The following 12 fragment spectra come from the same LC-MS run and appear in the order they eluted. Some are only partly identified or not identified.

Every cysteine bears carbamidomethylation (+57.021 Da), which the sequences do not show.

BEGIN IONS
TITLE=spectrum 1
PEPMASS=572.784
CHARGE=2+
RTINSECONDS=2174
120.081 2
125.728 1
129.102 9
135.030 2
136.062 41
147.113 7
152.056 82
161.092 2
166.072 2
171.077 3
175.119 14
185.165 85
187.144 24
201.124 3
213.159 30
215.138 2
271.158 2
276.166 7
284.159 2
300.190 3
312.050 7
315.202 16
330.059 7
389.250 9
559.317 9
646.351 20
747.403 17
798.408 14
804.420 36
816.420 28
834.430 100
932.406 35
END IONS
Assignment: VLSTSS[Phospho]TLTR
ID confidence: low
Close rivals: VLSTS[Phospho]STLTR [very low]; VLSTSST[Phospho]LTR [very low]
The site of the modification is ambiguous.
From protein: Integrin beta-4 (ITGB4, P16144)
Peak labels (top candidate): 175.119 y1 | 276.166 y2 | 389.250 y3 | 932.406 y8 | 213.159 b2 | 300.190 b3 | 559.317 y5-H3PO4 | 646.351 y6-H3PO4 | 747.403 y7-H3PO4 | 834.430 y8-H3PO4 | 185.165 a2 | 187.144 TL-CO internal | 201.124 LS internal | 215.138 TL internal

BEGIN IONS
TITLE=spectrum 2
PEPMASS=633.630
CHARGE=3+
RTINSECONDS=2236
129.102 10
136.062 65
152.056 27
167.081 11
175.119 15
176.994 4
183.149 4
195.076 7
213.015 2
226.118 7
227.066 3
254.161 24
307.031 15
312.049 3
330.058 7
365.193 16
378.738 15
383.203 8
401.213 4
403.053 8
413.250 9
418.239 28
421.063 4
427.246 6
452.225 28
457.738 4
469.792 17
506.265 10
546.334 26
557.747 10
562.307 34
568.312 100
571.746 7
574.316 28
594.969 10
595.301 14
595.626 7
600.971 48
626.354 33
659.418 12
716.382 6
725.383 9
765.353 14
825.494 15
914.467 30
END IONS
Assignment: RPES[Phospho]PSEIS[Phospho]PIKGSVR
ID confidence: very high
Close rivals: none
Mods: phosphorylation on S4 and phosphorylation on S9
From protein: Wings apart-like protein homolog (WAPL, Q7Z5K2)
Peak labels: 175.119 y1 | 418.239 y4 | 546.334 y5 | 659.418 y6 | 378.738 y7^2 | 254.161 b2 | 383.203 b3 | 401.213 y4-NH3 | 825.494 y8-H3PO4 | 413.250 y8-H3PO4^2 | 469.792 y9-H3PO4^2 | 626.354 y12-H3PO4^2 | 365.193 b3-H2O | 452.225 b4-H3PO4 | 765.353 b7-H3PO4 | 571.746 b10-H3PO4^2 | 600.971 p-H3PO4^3

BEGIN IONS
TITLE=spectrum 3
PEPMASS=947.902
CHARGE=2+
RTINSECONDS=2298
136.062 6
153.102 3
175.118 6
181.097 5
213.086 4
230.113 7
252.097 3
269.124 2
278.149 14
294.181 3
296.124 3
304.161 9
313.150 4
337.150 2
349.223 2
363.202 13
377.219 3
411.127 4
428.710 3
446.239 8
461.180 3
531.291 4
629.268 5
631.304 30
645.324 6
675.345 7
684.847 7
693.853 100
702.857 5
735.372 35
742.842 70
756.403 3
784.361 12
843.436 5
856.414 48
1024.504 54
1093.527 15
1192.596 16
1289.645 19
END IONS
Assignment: TQT[Phospho]PPVS[Phospho]PAPQPTEER
ID confidence: very high
Close rivals: none
Mods: phosphorylation on T3 and phosphorylation on S7
From protein: Src substrate cortactin (CTTN, Q14247)
Peak labels: 175.118 y1 | 304.161 y2 | 631.304 y5 | 856.414 y7 | 1024.504 y9 | 742.842 y13^2 | 230.113 b2 | 411.127 b3 | 1093.527 y10-H3PO4 | 1192.596 y11-H3PO4 | 1289.645 y12-H3PO4 | 645.324 y12-H3PO4^2 | 693.853 y13-H3PO4^2 | 784.361 y14-H3PO4^2 | 213.086 b2-NH3 | 313.150 b3-H3PO4 | 294.181 PPV internal | 461.180 PPVS[Phospho] internal | 629.268 PPVS[Phospho]PA internal

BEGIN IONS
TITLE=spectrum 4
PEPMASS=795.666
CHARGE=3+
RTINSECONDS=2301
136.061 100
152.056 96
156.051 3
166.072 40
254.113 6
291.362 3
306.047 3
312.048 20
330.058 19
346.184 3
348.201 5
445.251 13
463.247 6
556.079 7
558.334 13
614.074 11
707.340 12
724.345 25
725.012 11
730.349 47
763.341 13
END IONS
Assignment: S[Phospho]PSGSQRPSVS[Phospho]DDTEHLVNGR
ID confidence: very low
Close rivals: S[Phospho]PSGS[Phospho]QRPSVSDDTEHLVNGR [very low]; S[Phospho]PSGSQRPS[Phospho]VSDDTEHLVNGR [very low]; S[Phospho]PS[Phospho]GSQRPSVSDDTEHLVNGR [very low]
The site of the modification is ambiguous.
Peak labels (top candidate): 346.184 y3 | 445.251 y4 | 558.334 y5 | 348.201 y6^2 | 463.247 y8^2 | 254.113 b3-H3PO4

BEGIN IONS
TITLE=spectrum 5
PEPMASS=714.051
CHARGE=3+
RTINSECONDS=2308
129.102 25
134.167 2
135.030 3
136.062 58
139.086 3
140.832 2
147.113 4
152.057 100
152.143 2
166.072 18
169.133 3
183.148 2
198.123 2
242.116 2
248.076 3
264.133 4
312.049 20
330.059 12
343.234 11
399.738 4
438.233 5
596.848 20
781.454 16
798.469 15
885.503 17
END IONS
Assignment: KSPSGPVKS[Phospho]PPLSPVGTTPVK
ID confidence: moderate
Close rivals: KS[Phospho]PSGPVKSPPLSPVGTTPVK [very low]
The site of the modification is ambiguous.
From protein: Ashwin (C2orf49, Q9BVC5)
Peak labels (top candidate): 147.113 y1 | 343.234 y3 | 798.469 y8 | 399.738 y8^2 | 885.503 y9 | 596.848 y12^2 | 781.454 b8 | 129.102 y1-H2O | 198.123 b2-H2O | 438.233 PSGPV internal

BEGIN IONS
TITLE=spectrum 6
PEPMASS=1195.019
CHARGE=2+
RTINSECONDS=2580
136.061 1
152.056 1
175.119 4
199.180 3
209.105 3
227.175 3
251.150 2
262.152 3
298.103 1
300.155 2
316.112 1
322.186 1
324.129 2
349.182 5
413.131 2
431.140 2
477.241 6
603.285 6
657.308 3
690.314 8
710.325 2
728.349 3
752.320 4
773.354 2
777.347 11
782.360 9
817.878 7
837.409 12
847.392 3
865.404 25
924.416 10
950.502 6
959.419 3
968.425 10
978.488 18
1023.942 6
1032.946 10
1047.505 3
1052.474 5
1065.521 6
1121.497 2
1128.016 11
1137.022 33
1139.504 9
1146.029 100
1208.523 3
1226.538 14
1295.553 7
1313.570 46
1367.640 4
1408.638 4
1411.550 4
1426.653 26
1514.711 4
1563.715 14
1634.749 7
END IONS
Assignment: LLEGEDAHLSSSQFSSGS[Phospho]QSSR
ID confidence: moderate
Close rivals: LLEGEDAHLSSSQFSS[Phospho]GSQSSR [very low]
The site of the modification is ambiguous.
From protein: Keratin, type I cytoskeletal 14 (KRT14, P02533)
Peak labels (top candidate): 175.119 y1 | 262.152 y2 | 349.182 y3 | 477.241 y4 | 1411.550 y13 | 227.175 b2 | 657.308 b6 | 728.349 b7 | 865.404 b8 | 978.488 b9 | 1065.521 b10 | 1367.640 b13 | 1514.711 b14 | 603.285 y6-H3PO4 | 690.314 y7-H3PO4 | 777.347 y8-H3PO4 | 924.416 y9-H3PO4 | 1052.474 y10-H3PO4 | 1139.504 y11-H3PO4 | 1226.538 y12-H3PO4 | 1313.570 y13-H3PO4 | 1426.653 y14-H3PO4 | 1563.715 y15-H3PO4 | 782.360 y15-H3PO4^2 | 1634.749 y16-H3PO4 | 817.878 y16-H3PO4^2 | 968.425 y19-H3PO4^2 | 1032.946 y20-H3PO4^2 | 847.392 b8-H2O | 1047.505 b10-H2O | 199.180 a2 | 837.409 a8 | 1146.029 p-H3PO4^2 | 209.105 AH internal | 251.150 HL internal | 298.103 EGE-H2O internal | 300.155 LEG internal | 316.112 EGE internal | 322.186 AHL internal | 324.129 DAH internal | 431.140 EGED internal

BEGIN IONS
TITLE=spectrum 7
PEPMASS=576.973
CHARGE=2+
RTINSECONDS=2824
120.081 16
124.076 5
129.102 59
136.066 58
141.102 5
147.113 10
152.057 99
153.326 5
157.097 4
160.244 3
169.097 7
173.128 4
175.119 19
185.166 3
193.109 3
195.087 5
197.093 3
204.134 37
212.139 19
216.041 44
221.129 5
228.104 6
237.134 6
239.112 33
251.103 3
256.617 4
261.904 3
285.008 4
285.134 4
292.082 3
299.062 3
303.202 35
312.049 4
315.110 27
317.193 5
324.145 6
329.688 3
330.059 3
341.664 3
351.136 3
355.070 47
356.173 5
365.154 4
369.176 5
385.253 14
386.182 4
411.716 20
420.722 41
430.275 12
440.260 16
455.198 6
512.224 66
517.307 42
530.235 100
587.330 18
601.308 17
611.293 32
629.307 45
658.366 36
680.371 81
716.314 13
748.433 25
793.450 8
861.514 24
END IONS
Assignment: none found

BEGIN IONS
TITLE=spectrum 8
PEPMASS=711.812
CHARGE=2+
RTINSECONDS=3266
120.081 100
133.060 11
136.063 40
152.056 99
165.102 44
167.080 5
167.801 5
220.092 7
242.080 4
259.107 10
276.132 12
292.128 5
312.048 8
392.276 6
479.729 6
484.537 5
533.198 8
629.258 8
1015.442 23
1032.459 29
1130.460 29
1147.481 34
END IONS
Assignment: no confident match

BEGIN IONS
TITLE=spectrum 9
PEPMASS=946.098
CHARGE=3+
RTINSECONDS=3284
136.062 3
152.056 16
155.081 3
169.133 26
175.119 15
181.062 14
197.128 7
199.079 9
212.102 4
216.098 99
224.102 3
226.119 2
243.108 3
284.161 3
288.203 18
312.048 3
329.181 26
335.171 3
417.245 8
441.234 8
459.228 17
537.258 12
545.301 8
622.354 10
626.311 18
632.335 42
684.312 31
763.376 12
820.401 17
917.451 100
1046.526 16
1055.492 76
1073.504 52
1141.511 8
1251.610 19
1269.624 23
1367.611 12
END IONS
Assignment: SQLPTLEQDGGTQNPVSS[Phospho]PGMSQELR
ID confidence: moderate
Close rivals: SQLPTLEQDGGTQNPVS[Phospho]SPGMSQELR [very low]
The site of the modification is ambiguous.
From protein: Transcriptional coactivator YAP1 (YAP1, P46937)
Peak labels (top candidate): 175.119 y1 | 288.203 y2 | 417.245 y3 | 545.301 y4 | 632.335 y5 | 763.376 y6 | 820.401 y7 | 917.451 y8 | 459.228 y8^2 | 1367.611 y12 | 216.098 b2 | 329.181 b3 | 1073.504 y10-H3PO4 | 537.258 y10-H3PO4^2 | 1269.624 y12-H3PO4 | 622.354 b6-H2O | 155.081 PG internal | 169.133 PV-CO internal | 197.128 PV internal | 212.102 NP internal | 243.108 QN internal | 284.161 PVS internal | 441.234 PTLE internal

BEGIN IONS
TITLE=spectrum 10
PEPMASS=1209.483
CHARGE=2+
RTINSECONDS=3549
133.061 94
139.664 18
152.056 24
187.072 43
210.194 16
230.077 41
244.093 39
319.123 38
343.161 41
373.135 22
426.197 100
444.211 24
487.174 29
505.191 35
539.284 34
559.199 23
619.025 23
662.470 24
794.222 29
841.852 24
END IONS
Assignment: no confident match

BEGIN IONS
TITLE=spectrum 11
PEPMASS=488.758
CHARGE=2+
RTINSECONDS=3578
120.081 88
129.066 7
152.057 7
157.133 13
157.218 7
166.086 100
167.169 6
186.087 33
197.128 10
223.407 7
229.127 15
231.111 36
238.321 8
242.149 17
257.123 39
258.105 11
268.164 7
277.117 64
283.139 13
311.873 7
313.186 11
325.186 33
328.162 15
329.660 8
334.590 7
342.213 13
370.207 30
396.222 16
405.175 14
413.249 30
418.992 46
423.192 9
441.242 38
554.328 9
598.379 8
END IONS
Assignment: none found

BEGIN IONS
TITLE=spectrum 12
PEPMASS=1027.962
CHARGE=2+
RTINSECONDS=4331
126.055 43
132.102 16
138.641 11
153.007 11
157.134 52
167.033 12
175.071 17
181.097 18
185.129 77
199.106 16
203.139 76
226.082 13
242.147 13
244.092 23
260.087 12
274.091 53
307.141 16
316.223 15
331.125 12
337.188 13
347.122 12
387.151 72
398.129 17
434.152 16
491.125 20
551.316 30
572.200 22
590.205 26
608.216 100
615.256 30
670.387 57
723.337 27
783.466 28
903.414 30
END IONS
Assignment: SSSSSGDPSSDPLGS[Phospho]PTLLAL
ID confidence: moderate
Close rivals: SSSSSGDPSS[Phospho]DPLGSPTLLAL [very low]
The site of the modification is ambiguous.
Peak labels (top candidate): 132.102 y1 | 203.139 y2 | 316.223 y3 | 175.071 b2 | 608.216 b7 | 185.129 y2-H2O | 244.092 b3-H2O | 331.125 b4-H2O | 590.205 b7-H2O | 260.087 SGD internal | 347.122 SSGD internal | 387.151 DPSS internal

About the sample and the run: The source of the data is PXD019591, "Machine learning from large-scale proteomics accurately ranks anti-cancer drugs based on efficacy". The sample was sourced from Homo sapiens. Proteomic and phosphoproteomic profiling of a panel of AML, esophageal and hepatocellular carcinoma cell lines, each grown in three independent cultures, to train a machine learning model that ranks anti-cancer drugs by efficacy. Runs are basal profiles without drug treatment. The sample: material: cancer cell line. Protein digestion was performed with trypsin. Which instrument? Q Exactive Plus.